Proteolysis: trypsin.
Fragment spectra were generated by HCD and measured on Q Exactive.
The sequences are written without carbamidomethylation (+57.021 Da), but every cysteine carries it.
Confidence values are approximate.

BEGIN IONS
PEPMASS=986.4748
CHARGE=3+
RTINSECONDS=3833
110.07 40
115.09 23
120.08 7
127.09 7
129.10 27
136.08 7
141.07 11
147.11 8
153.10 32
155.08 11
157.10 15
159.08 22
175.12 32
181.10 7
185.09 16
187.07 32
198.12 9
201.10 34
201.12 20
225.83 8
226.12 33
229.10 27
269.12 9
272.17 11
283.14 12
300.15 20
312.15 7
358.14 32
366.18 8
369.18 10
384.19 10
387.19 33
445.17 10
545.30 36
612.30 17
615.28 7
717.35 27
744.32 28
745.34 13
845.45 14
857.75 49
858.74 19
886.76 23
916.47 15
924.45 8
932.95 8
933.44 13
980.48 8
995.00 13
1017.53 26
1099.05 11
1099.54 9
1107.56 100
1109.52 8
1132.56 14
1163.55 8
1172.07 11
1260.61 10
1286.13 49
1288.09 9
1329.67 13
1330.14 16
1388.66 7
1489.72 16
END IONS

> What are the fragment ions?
{"y1": 175.12, "y4": 545.30, "y6": 717.35, "y7": 845.45, "y8": 916.47, "y9": 1017.53, "y10": 1132.56, "y11": 1260.61, "y12": 1388.66, "y13": 1489.72, "y18^2": 995.00, "y20^2": 1107.56, "y21^2": 1172.07, "y23^2": 1286.13, "y24^3": 886.76, "b2": 187.07, "b3": 300.15, "b4": 387.19, "b6": 615.28, "b7": 744.32, "y21-17^2": 1163.55, "b4-18": 369.18, "a2": 159.08, "p-18^3": 980.48, "int. SP-28": 157.10, "int. SP": 185.09, "int. PQ-28": 198.12, "int. PM-28": 201.10, "int. IS": 201.12, "int. PQ": 226.12, "int. PM": 229.10, "int. PQG": 283.14, "int. PME": 358.14, "int. PQGT": 384.19, "int. SPME": 445.17, "int. PQGTLD": 612.30}

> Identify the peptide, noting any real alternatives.
GEISPMEPQGTLDITQQDTAKGDQLER 99%